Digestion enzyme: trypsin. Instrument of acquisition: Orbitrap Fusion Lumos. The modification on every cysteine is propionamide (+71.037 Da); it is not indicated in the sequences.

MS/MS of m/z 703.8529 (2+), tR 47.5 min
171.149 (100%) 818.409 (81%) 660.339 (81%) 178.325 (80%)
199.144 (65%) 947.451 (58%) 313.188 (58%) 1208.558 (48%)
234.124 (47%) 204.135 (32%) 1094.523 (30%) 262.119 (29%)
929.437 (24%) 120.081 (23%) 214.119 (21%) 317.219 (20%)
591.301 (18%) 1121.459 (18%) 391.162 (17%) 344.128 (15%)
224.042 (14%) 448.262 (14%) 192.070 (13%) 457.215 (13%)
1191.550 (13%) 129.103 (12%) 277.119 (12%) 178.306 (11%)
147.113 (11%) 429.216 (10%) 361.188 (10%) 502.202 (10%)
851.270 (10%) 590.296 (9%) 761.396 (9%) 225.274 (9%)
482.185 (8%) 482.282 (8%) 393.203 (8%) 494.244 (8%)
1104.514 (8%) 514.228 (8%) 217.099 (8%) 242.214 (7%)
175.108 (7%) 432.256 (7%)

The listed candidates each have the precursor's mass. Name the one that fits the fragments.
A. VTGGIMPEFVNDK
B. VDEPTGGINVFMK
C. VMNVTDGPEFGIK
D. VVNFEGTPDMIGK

Option D: VVNFEGTPDMIGK. Per candidate, the matched b and y ions number 1 for A, 1 for B, 2 for C and 11 for D.

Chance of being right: 99%
Matched peaks: 171.149 is a2, 818.409 is y8, 660.339 is y6, 199.144 is b2, 947.451 is y9, 313.188 is b3, 1208.558 is y11, 234.124 is NF-CO internal, 204.135 is y2, 1094.523 is y10, 262.119 is NF internal, 929.437 is y9-H2O, 120.081 is imm F, 214.119 is VN internal, 317.219 is y3, 391.162 is NFE internal, 344.128 is PDM internal, 448.262 is y4, 457.215 is PDMI internal, 129.103 is y1-H2O, 277.119 is FE internal, 147.113 is y1, 361.188 is VNF internal